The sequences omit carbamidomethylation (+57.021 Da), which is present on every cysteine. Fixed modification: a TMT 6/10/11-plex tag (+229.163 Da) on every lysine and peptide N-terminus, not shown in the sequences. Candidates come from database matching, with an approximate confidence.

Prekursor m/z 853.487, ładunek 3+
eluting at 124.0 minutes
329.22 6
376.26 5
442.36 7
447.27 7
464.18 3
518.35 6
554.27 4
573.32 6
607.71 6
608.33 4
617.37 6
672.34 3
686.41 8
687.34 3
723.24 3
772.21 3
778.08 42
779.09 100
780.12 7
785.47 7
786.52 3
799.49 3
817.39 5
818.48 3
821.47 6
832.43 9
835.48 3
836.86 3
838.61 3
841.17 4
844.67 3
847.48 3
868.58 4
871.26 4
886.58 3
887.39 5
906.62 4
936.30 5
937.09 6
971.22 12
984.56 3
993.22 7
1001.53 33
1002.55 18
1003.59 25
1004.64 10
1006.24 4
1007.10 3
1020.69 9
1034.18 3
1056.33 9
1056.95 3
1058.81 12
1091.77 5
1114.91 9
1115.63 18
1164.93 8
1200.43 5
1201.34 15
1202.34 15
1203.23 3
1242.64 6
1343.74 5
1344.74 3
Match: VIMIVTDGRPQDSVAEVAAK picked at isotope +1, probability 90%
Calculated mass: 2556.4351 Da
Share of listed intensity explained: 71%
Protein's organism: Homo sapiens
Peak annotations:
b1: 329.22
y1: 376.26
b2: 442.36
y2: 447.27
y3: 518.35
b3: 573.32
y4: 617.37
y11 2+: 672.34
b4: 686.41
b4 iso1: 687.34
b12 2+: 778.08
y13 2+: 779.09
b5: 785.47
b5 iso1: 786.52
y6-H2O: 799.49
y6: 817.39
y6 iso1: 818.48
b13 2+: 821.47
b6-H2O: 868.58
b6: 886.58
b15 2+: 906.62
b16 2+: 971.22
y17 2+: 993.22
b7: 1001.53
b7 iso1: 1002.55
y8: 1003.59
y8 iso1: 1004.64
b17 2+: 1020.69
b18 2+: 1056.33
y18 2+: 1058.81
b19 2+: 1091.77
y19 2+: 1114.91
y11: 1343.74
y11 iso1: 1344.74

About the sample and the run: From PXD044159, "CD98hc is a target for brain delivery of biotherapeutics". In terms of species, the sample is from Homo sapiens. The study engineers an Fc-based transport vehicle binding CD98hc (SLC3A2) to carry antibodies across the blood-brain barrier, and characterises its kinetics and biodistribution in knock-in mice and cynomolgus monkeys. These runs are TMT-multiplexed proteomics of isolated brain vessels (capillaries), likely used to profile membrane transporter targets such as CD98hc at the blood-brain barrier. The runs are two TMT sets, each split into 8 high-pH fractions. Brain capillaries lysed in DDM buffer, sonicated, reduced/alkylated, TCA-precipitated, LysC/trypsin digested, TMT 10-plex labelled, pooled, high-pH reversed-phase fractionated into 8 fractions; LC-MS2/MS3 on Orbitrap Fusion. Digestion: trypsin. The instrument in this experiment was Orbitrap Fusion; ions were fragmented by CID. Expect fragment mass errors of up to 0.5 m/z.